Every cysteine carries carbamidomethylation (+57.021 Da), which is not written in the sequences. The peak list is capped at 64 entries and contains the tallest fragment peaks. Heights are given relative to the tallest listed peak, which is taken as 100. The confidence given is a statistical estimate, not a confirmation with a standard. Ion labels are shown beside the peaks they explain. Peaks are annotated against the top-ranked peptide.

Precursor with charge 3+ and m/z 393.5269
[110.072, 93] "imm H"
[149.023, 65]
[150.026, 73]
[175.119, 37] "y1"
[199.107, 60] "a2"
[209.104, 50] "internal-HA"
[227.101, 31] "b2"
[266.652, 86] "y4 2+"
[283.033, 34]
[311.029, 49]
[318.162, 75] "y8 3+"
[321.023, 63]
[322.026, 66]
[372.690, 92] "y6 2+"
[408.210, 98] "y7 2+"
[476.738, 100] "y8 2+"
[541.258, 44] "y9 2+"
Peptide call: PEHAPDNSRR
Confidence: 0.99
Modifications: none | Calculated mass: 1177.5588 Da | Precursor error: +0.0 ppm | Share of listed intensity explained: 69% | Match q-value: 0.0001

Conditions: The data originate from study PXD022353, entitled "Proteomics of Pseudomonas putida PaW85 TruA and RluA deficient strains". Organism(s): Pseudomonas putida KT2440. Sample conditions: strain: PaW85 (KT2440 isogenic); material: whole cells; genotype: wild type; medium: M9 glucose + casamino acids; time: mid-log phase. The protease here was trypsin. Spectrometer: LTQ Orbitrap XL.